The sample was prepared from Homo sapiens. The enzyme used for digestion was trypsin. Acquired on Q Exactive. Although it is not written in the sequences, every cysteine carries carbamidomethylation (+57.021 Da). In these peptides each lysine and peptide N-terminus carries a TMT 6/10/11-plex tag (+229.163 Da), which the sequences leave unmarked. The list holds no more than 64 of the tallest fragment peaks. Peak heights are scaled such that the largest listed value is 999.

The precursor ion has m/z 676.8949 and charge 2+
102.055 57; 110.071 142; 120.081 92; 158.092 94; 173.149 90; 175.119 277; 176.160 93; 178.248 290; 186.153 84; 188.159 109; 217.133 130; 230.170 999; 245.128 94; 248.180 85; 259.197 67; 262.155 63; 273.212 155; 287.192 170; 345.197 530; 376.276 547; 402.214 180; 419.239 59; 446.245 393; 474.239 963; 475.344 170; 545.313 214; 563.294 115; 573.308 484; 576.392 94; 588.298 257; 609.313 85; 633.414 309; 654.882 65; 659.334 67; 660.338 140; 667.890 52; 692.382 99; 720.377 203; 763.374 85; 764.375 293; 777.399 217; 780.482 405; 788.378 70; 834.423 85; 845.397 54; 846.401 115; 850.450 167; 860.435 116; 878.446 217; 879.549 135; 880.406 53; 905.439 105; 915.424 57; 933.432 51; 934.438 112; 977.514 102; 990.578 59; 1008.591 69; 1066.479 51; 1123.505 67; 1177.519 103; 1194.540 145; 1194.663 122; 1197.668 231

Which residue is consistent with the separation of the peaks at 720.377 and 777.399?
That is a gap of 57.022, so it matches glycine (G) (residue mass 57.021).

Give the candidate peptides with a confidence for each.
DEVFGTVK 0.99

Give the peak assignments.
102.055,imm. E
120.081,imm. F
230.170,cleaved tag
345.197,b1
376.276,y1
446.245,a2
474.239,b2
475.344,y2
545.313,a3
573.308,b3
576.392,y3
633.414,y4
667.890,parent-H2O 2+
692.382,a4
720.377,b4
777.399,b5
780.482,y5
850.450,a6
860.435,b6-H2O
878.446,b6
879.549,y6
977.514,b7
990.578,y7-H2O
1008.591,y7

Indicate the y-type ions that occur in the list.
y1, y2, y3, y4, y5, y6 and y7.

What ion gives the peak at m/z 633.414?
It is y4 at m/z 633.414: the last 4 residues (GTVK), charge 1+.